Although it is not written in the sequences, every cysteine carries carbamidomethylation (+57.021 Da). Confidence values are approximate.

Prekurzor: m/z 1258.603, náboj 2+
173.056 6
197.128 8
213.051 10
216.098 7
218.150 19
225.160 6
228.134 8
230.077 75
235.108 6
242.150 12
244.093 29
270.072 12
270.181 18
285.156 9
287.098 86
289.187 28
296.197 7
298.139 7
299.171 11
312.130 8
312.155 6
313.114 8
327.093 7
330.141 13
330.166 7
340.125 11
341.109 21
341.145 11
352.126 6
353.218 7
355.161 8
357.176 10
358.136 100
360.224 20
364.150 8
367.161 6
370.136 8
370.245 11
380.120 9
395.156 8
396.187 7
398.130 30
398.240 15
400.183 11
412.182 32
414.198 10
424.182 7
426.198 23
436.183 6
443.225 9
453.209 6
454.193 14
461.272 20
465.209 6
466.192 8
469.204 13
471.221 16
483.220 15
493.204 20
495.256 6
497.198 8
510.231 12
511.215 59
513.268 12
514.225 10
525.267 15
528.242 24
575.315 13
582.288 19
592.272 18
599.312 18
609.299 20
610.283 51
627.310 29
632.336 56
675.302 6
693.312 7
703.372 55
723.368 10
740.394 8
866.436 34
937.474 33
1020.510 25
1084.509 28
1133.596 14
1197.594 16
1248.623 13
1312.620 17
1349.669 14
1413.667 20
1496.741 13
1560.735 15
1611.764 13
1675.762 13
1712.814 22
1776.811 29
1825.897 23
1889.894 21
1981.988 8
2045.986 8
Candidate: NDGALGVITDFTDIM[+15.9949]AYAGNTAAAK - 0.99
Mods: oxidation on M15; Calculated monoisotopic mass: 2515.1901 Da; Bond coverage: 22 of 24; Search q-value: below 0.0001; Source protein: Major outer membrane protein OmpU (ompU, B6END2); Observed mass: 2515.191 Da
Peak assignments:
  218.150 y2
  289.187 y3
  360.224 y4
  461.272 y5
  575.315 y6
  632.336 y7
  703.372 y8
  866.436 y9
  937.474 y10
  1084.509 y11
  1197.594 y12
  1312.620 y13
  1413.667 y14
  1560.735 y15
  1675.762 y16
  1776.811 y17
  1889.894 y18
  2045.986 y20
  230.077 b2
  287.098 b3
  358.136 b4
  471.221 b5
  528.242 b6
  627.310 b7
  740.394 b8
  1020.510 y11-64
  1133.596 y12-64
  1248.623 y13-64
  1349.669 y14-64
  1496.741 y15-64
  1611.764 y16-64
  1712.814 y17-64
  1825.897 y18-64
  1981.988 y20-64
  213.051 b2-17
  270.072 b3-17
  340.125 b4-18
  341.109 b4-17
  453.209 b5-18
  454.193 b5-17
  510.231 b6-18
  511.215 b6-17
  609.299 b7-18
  610.283 b7-17
  723.368 b8-17
  330.141 a4
  443.225 a5
  599.312 a7
  173.056 internal DG
  216.098 internal NT
  235.108 internal AY
  242.150 internal GAL
  244.093 internal DGA
  270.181 internal LGV
  299.171 internal GALG
  312.155 internal ITD-18
  330.166 internal ITD
  357.176 internal DGAL
  364.150 internal TDF

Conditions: Origin (species): Aliivibrio salmonicida LFI1238. Conditions of this sample: strain: LFI1238; medium: minimal medium with 1% beta-chitin as sole carbon source; time: mid-exponential phase. Peptides were generated by digestion with trypsin. MS/MS on Q Exactive, fragmentation by HCD.